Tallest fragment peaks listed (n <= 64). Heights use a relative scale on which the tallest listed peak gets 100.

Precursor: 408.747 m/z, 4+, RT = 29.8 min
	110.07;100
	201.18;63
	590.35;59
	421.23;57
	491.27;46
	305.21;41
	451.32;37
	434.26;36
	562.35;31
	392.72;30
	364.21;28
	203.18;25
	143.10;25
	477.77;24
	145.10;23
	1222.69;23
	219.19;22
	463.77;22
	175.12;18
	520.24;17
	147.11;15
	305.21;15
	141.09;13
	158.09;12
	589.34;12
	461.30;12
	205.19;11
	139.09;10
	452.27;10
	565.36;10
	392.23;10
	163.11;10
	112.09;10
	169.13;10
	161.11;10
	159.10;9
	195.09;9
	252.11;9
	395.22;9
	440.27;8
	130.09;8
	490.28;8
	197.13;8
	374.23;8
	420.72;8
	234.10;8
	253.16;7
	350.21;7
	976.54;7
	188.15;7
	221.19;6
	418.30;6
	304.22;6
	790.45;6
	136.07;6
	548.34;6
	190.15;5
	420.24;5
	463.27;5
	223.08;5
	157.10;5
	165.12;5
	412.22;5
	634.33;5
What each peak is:
110.07 immonium H
195.09 int(HG)
252.11 int(HGG)
305.21 tag ion
364.21 b4 2+
392.72 b5 2+
412.22 b6-H2O 2+
421.23 b6 2+
434.26 b1
451.32 y1
477.77 b7 2+
491.27 b2
548.34 y2-NH3
562.35 a3
565.36 y2
590.35 b3
Assignment: [iTRAQ8plex]-EGVHGGLINK[iTRAQ8plex]
Confidence: 99%
Alternative assignments: none
Modified residues: an iTRAQ 8-plex tag on the N-terminus and an iTRAQ 8-plex tag on K10; Bonds covered: 9 of 9; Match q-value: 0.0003; Protein: Profilin-1 (PFN1, P07737); Location: 117-126; Protein's organism: Homo sapiens; Observed mass: 1630.959 Da; Order taken from the database: none

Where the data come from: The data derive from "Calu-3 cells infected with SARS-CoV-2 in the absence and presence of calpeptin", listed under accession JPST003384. Source species: Homo sapiens. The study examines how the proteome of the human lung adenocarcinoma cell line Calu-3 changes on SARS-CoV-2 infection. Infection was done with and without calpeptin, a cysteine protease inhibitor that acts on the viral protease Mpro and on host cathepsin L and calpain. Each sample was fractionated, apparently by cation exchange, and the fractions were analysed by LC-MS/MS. Sample details: strain: Calu-3; material: cells. The proteins underwent trypsin digestion. Acquisition was done on TripleTOF 5600.